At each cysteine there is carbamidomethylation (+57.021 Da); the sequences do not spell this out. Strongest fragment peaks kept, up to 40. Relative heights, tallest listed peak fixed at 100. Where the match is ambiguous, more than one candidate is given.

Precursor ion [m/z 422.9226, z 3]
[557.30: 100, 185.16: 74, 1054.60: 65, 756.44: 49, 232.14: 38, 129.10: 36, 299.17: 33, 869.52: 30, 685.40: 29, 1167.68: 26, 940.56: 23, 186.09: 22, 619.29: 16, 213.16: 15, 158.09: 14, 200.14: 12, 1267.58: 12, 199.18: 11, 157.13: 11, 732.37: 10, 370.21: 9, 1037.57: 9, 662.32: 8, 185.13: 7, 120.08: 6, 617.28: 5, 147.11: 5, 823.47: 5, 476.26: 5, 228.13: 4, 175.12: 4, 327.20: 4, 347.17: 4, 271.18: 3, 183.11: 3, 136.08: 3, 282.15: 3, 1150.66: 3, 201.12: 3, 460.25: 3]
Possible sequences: {"VINALAKPIDGR": "99%"}
Theoretical neutral mass: 1265.7456 Da; Intensity explained: 81%; Cleavages seen: 11 of 11; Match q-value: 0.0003; Neutral mass: 1265.746 Da
Fragment ions:
157.13,internal AL-28
158.09,y1-17
175.12,y1
185.13,internal AL
185.16,a2
186.09,internal NA
200.14,internal AK
213.16,b2
228.13,internal IN
232.14,y2
299.17,internal INA
327.20,b3
347.17,y3
370.21,y7-17^2+
460.25,y4
557.30,y5
685.40,y6
756.44,y7
869.52,y8
940.56,y9
1037.57,y10-17
1054.60,y10
1150.66,y11-17
1167.68,y11

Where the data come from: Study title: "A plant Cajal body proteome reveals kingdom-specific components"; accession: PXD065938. Species of origin: Nicotiana benthamiana. Recorded for this sample: material: leaf nuclear fractions and isolated Cajal bodies; extract: fluorescence-activated sorted nuclei and particles, crosslink reversed; method: label-free, Orbitrap Exploris 480, top20 HCD; pooled peak list. Proteolytic enzyme: trypsin. The software merged each recognised isotope cluster into one peak at charge 1.